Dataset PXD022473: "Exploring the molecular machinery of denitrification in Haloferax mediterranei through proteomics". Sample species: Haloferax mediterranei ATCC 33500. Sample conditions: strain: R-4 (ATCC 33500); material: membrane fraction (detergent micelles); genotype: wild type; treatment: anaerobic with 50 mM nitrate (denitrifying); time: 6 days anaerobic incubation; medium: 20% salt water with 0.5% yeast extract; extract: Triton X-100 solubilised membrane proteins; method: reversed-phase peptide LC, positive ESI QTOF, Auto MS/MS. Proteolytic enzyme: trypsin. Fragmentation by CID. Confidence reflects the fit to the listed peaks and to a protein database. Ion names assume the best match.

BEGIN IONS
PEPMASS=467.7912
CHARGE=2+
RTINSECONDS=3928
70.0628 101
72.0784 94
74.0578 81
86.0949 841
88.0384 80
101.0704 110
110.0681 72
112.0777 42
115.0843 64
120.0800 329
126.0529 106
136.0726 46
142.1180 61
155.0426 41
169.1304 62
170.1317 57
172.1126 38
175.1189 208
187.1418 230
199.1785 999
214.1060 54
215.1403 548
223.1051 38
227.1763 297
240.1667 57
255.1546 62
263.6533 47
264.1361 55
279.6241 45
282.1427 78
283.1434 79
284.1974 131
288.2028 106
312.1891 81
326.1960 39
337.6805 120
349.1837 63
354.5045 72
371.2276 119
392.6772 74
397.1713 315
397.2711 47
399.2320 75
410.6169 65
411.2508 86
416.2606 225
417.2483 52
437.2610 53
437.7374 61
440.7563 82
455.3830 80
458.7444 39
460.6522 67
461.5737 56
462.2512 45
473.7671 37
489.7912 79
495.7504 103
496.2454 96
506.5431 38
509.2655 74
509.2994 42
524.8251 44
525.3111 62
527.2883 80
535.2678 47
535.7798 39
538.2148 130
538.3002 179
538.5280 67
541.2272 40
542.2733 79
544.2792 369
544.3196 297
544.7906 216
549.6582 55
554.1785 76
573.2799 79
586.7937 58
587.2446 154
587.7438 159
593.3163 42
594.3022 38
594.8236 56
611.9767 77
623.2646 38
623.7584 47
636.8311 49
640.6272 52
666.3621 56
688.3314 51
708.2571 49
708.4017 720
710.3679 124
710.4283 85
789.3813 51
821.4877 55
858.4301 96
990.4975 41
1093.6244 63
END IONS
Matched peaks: 175.1189 is y1 +R, 538.3002 is y4 +SIY, 326.1960 is y5++ +L, 708.4017 is y6 +G, 821.4877 is y7 +I, 411.2508 is y7++, 227.1763 is b2 +II, 284.1974 is b3 +G, 199.1785 is a2, 371.2276 is IGLS internal, 86.0949 is imm. L/I
Interpretation: IIGLSIYR (95%)
PTMs: none
Mass error: +3.3 ppm
Share of listed intensity explained: 32%
Cleavages seen: 5 of 7
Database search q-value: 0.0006
Species: Haloferax mediterranei
Observed mass: 933.568 Da